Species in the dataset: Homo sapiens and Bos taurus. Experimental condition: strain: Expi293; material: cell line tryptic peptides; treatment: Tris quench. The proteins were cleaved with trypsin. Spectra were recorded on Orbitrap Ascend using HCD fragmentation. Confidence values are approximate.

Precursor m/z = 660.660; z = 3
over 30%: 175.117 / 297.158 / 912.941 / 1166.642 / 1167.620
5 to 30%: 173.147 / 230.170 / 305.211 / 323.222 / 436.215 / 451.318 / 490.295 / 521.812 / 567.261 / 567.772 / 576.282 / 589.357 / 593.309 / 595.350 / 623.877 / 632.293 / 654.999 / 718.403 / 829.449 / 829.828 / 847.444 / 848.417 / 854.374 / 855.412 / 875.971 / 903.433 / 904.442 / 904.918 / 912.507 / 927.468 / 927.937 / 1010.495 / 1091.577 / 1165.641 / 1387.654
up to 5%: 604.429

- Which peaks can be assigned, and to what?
  - y1, 175.117
- y4, 593.309
- y4²⁺, 297.158
- y6²⁺, 436.215
- y8²⁺, 567.261
- b2, 490.295
- b3, 589.357
- b4, 718.403
- b5, 847.444
- b6, 1010.495
- b9, 1387.654
- b12²⁺, 903.433
- y4-NH3, 576.282
- y6-NH3, 854.374
- b5-H2O, 829.449
- b7-H2O, 1091.577
- precursor-NH3³⁺, 654.999
- intact tag, 305.211

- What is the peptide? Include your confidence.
  (tmtpro)-NAVEEYVYDFRDR
Confidence in the match: 99%
Other contenders: none found

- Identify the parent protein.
  Heat shock 70 kDa protein 4L (HSPA4L, O95757, Homo sapiens), residues 622 to 634.